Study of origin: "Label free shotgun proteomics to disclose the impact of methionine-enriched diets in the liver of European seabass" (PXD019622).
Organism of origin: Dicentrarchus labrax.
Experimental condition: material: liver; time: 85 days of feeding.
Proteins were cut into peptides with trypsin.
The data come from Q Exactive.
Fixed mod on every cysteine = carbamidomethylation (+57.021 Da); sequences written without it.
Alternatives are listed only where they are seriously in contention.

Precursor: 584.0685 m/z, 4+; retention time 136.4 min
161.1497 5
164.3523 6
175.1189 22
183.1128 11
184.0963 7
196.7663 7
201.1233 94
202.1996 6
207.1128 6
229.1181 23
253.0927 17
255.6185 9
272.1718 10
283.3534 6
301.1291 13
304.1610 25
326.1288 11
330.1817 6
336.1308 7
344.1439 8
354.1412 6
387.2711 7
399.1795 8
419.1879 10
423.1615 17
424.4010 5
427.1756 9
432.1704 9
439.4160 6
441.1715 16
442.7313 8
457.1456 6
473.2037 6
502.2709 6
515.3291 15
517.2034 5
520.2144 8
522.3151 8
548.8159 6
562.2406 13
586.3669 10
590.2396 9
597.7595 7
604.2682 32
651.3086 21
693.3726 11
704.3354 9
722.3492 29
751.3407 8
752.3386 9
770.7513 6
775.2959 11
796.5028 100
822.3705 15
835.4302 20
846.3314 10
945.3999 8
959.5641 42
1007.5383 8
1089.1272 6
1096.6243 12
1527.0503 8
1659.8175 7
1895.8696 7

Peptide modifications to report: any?
No.

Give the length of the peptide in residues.
Residues: 21.

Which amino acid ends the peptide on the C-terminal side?
Arginine (R).

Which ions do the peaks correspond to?
| m/z | ion |
|---|---|
| 175.1189 | y1 |
| 387.2711 | y3 |
| 515.3291 | y4 |
| 586.3669 | y5 |
| 796.5028 | y7 |
| 959.5641 | y8 |
| 1096.6243 | y9 |
| 548.8159 | y9^2 |
| 693.3726 | y12^2 |
| 253.0927 | b2 |
| 354.1412 | b3 |
| 441.1715 | b4 |
| 651.3086 | b6 |
| 722.3492 | b7 |
| 835.4302 | b8 |
| 336.1308 | b3-18 |
| 423.1615 | b4-18 |
| 520.2144 | b5-18 |
| 704.3354 | b7-18 |
| 301.1291 | internal-HY |
| 326.1288 | internal-GMH |
| 427.1756 | internal-TGMH |
| 432.1704 | internal-MHY |

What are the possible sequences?
DHTSPLALITGMHYPLAQLVR
Confidence: 0.99

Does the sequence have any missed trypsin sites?
No, none.